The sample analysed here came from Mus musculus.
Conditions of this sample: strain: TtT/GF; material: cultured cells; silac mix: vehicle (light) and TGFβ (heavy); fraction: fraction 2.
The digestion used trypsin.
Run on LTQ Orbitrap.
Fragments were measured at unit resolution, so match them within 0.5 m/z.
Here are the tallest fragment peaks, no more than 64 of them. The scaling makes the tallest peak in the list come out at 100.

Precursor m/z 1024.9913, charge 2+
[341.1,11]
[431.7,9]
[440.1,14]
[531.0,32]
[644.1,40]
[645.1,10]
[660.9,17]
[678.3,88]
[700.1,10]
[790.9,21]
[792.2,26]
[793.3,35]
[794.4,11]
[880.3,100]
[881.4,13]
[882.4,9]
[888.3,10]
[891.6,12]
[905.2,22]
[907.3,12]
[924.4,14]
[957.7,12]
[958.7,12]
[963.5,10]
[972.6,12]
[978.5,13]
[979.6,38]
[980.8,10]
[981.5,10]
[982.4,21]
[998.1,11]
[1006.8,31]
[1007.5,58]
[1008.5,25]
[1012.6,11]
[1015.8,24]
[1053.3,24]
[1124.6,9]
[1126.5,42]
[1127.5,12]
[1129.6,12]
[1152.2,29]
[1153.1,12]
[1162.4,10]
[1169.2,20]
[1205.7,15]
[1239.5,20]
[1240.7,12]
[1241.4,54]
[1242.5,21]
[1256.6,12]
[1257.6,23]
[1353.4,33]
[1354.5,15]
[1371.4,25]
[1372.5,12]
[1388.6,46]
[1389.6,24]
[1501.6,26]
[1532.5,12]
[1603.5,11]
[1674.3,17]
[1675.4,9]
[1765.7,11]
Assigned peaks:
678.3 → y6
793.3 → y7 +D
880.3 → y8 +S
979.6 → y9 +V
1126.5 → y10 +F
1241.4 → y11 +D
1388.6 → y12 +F
1501.6 → y13 +L
1371.4 → b11
531.0 → b4-NH3
644.1 → b5-NH3
905.2 → b7-H2O
1053.3 → b8-NH3
1239.5 → b10-NH3
1353.4 → b11-H2O
1765.7 → b15-H2O
1015.8 → prec-H2O^2
645.1 → b5-NH3 iso1
794.4 → y7 iso1
881.4 → y8 iso1
1127.5 → y10 iso1
1242.5 → y11 iso1
1372.5 → b11 iso1
1389.6 → y12 iso1
Sequence: QC[+57.0215]C[+57.0215]VLFDFVSDPLSDLK[+6.0201], 99%
Formula: C84[13C]6H139N21O29S2
Theoretical neutral mass: 2047.9690 Da
Matched intensity: 55%
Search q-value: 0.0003
Precursor neutral mass: 2047.968 Da
Stretches of unproven order: Q1-V4, P12-K17